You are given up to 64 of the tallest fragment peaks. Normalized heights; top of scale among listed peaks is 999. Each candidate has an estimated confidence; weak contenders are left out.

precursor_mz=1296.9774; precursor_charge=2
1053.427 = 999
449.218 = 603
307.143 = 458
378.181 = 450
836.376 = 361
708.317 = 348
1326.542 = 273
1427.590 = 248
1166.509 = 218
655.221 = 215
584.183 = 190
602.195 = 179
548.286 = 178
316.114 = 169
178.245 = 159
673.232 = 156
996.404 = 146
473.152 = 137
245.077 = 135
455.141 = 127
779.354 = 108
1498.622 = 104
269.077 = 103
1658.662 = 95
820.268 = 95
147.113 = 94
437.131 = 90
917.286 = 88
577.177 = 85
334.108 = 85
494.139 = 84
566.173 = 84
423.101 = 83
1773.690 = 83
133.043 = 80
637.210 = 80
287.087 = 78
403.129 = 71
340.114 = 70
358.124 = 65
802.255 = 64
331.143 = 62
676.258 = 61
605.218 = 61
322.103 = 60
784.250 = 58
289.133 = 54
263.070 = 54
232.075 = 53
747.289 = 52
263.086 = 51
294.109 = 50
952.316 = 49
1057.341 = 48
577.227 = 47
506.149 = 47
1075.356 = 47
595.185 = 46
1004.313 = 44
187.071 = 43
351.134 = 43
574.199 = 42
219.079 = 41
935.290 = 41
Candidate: (ac)-EDADEAM(ox)DC(cam)ATC(cam)IGC(cam)GAC(cam)VAAC(cam)K, 0.70; or other, 0.30
Observed mass: 2591.940 Da
Explained peaks: 147.113 [y1+] | 307.143 [y2+] | 378.181 [y3+] | 449.218 [y4+] | 548.286 [y5+] | 708.317 [y6+] | 779.354 [y7+] | 836.376 [y8+] | 996.404 [y9+] | 1053.427 [y10+] | 1166.509 [y11+] | 1326.542 [y12+] | 1427.590 [y13+] | 1498.622 [y14+] | 1658.662 [y15+] | 1773.690 [y16+] | 287.087 [b2+] | 358.124 [b3+] | 473.152 [b4+] | 602.195 [b5+] | 673.232 [b6+] | 820.268 [b7+] | 935.290 [b8+] | 289.133 [y2-H2O+] | 269.077 [b2-H2O+] | 340.114 [b3-H2O+] | 455.141 [b4-H2O+] | 584.183 [b5-H2O+] | 655.221 [b6-H2O+] | 802.255 [b7-H2O+] | 917.286 [b8-H2O+] | 574.199 [a5+] | 187.071 [int. DA] | 219.079 [int. AM(ox)] | 232.075 [int. C(cam)A] | 245.077 [int. DE] | 263.070 [int. M(ox)D] | 316.114 [int. ADE] | 331.143 [int. C(cam)IG] | 334.108 [int. AM(ox)D] | 423.101 [int. M(ox)DC(cam)] | 494.139 [int. AM(ox)DC(cam)] | 133.043 [immonium C(cam)]

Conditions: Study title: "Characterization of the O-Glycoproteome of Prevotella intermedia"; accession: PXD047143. Source species: Prevotella intermedia ATCC 25611 = DSM 20706. Experimental condition: strain: ATCC 25611. The peptides come from proteins digested with trypsin. Instrument used: Orbitrap Fusion Lumos.